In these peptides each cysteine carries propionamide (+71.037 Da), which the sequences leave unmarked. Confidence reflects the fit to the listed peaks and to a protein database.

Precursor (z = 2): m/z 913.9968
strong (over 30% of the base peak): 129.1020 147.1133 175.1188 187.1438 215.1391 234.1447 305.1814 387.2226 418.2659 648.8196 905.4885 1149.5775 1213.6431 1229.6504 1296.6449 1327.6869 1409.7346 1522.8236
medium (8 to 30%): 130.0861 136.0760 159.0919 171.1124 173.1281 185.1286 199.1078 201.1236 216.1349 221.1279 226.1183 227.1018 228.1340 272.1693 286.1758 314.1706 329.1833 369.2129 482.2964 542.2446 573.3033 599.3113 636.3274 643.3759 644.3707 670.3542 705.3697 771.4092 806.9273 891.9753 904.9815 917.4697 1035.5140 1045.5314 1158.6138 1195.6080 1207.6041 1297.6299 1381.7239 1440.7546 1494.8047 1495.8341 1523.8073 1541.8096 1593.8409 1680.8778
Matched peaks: {"147.1133": "y1", "234.1447": "y2", "305.1814": "y3", "418.2659": "y4", "1213.6431": "y11", "1327.6869": "y12", "1440.7546": "y13", "1541.8096": "y14", "771.4092": "y14^2+", "806.9273": "y15^2+", "215.1391": "b2", "286.1758": "b3", "387.2226": "b4", "1149.5775": "b11", "1296.6449": "b12", "1409.7346": "b13", "1522.8236": "b14", "1593.8409": "b15", "1680.8778": "b16", "129.1020": "y1-H2O", "130.0861": "y1-NH3", "216.1349": "y2-H2O", "1523.8073": "y14-H2O", "369.2129": "b4-H2O", "482.2964": "b5-H2O", "187.1438": "a2", "1381.7239": "a13", "904.9815": "prec-H2O^2+", "905.4885": "prec-NH3^2+", "173.1281": "internal SL-CO", "185.1286": "internal LA", "201.1236": "internal SL", "228.1340": "internal LN", "329.1833": "internal TLN"}
Peptide: TLATLNPESSLFIIASK, carrying a sodium ion in place of a proton (+21.982 Da) at an undetermined site
Confidence in the match: 0.90
Source protein: Glucose-6-phosphate isomerase (GPI, Q3ZBD7); Position in protein: 195-211; Measured neutral mass: 1825.979 Da

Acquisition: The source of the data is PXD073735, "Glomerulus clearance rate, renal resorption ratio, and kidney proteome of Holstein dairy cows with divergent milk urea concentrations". Source species: Bos taurus. Sample conditions: strain: German Holstein; material: kidney cortex and medulla; medium: total mixed ration, 15% crude protein. Digestion: trypsin. The data come from Q Exactive HF.